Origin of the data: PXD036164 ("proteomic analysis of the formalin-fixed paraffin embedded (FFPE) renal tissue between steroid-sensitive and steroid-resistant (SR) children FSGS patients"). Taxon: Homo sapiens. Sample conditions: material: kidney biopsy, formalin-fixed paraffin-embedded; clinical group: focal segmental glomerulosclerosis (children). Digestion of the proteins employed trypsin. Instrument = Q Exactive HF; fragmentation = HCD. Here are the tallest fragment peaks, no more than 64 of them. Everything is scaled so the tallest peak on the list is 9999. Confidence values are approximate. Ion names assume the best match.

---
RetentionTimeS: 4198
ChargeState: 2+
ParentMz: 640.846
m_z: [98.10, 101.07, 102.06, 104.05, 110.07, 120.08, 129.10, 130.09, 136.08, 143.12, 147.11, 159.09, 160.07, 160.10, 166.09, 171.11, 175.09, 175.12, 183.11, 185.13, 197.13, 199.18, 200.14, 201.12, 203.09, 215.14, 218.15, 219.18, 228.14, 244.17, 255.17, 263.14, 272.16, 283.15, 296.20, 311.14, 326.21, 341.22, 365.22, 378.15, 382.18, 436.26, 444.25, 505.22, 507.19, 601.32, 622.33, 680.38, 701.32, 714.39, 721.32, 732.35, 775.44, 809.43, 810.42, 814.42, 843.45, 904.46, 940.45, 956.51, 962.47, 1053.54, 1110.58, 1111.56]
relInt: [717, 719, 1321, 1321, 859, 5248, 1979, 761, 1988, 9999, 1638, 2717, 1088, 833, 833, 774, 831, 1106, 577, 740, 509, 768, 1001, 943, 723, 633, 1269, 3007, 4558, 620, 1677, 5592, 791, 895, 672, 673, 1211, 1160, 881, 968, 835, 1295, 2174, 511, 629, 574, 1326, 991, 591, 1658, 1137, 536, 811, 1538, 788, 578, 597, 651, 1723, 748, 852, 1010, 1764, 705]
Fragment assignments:
102.06 imm. E
104.05 imm. M
120.08 imm. F
129.10 y(1)-18
130.09 y(1)-17
143.12 a(1)
147.11 y(1)
171.11 b(1)
185.13 internal IA
200.14 a(2)
201.12 y(2)-17
218.15 y(2)
228.14 b(2)
341.22 b(3)
365.22 y(3)
436.26 y(4)
680.38 y(6)
732.35 b(6)
809.43 y(7)
940.45 y(8)
1053.54 y(9)
1110.58 y(10)
Assignment: (+57.02)-LGLMEMIAFAK
Posterior probability: 85%
Runners-up: something unlisted 15%
Modifications: carbamidomethylation on the N-terminus
Molecular formula: C58H97N13O15S2
Theoretical neutral mass: 1279.6669 Da
Matched intensity: 48%
Backbone bonds with an ion: 10 of 10
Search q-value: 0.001
Species: Homo sapiens
Measured neutral mass: 1279.677 Da